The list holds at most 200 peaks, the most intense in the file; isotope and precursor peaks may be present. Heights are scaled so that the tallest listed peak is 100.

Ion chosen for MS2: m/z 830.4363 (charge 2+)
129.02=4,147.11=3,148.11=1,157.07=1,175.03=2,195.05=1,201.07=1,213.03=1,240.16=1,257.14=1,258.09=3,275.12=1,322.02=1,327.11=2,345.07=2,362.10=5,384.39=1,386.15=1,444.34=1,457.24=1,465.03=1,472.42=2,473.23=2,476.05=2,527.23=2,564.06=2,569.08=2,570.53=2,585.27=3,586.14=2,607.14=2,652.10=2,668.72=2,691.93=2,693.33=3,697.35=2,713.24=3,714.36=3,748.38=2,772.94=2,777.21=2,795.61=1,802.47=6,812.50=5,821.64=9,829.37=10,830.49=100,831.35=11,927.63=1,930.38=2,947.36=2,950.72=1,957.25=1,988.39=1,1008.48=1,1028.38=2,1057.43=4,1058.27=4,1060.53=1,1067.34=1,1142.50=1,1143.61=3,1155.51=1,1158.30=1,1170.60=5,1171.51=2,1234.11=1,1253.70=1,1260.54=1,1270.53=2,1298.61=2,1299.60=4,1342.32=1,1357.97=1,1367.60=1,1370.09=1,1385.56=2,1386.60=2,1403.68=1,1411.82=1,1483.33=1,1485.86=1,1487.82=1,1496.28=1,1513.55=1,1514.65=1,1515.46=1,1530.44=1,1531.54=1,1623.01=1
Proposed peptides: {"ETNRVLESQLQSQK": "99%"}
PTMs: none; Elemental formula: C68H118N22O26; Monoisotopic mass: 1658.8588 Da; Precursor mass error: -0.4 ppm; Cleavages seen: 8 of 13; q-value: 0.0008; Measured neutral mass: 1658.858 Da
Annotated peaks:
  129.02 y1-H2O
  147.11 y1
  213.03 b2-H2O
  257.14 y2-H2O
  258.09 y2-NH3
  275.12 y2
  327.11 b3-H2O
  345.07 b3
  362.10 y3
  585.27 y5-H2O
  693.33 b12++
  713.24 b6
  821.64 parent-H2O++
  930.38 y8-NH3
  947.36 y8
  1057.43 b9
  1060.53 y9
  1170.60 b10
  1171.51 b10 iso1
  1298.61 b11
  1367.60 b12-H2O
  1385.56 b12
  1411.82 y12-H2O
  1513.55 b13

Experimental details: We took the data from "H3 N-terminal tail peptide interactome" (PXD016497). Source species: Xenopus laevis. The study asks why the histone variant H3.3, and in particular its serine 31, is required for Xenopus gastrulation. Biotinylated H3.3 N-terminal tail peptides (wild type, S31A, phospho-mimic S31D) were used as baits in pull-downs from interphase or mitotic Xenopus egg extracts to identify proteins attracted or repelled by the S31 change. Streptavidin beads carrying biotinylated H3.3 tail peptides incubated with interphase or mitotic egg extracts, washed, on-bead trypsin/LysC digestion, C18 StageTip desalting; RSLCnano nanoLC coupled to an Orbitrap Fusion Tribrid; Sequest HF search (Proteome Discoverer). Sample details: material: egg extract; extract: biotinylated H3.3 N-terminal tail peptide pull-down, streptavidin beads. The proteins underwent trypsin digestion. MS/MS fragmentation: HCD. Expect fragment mass errors of up to 0.5 m/z.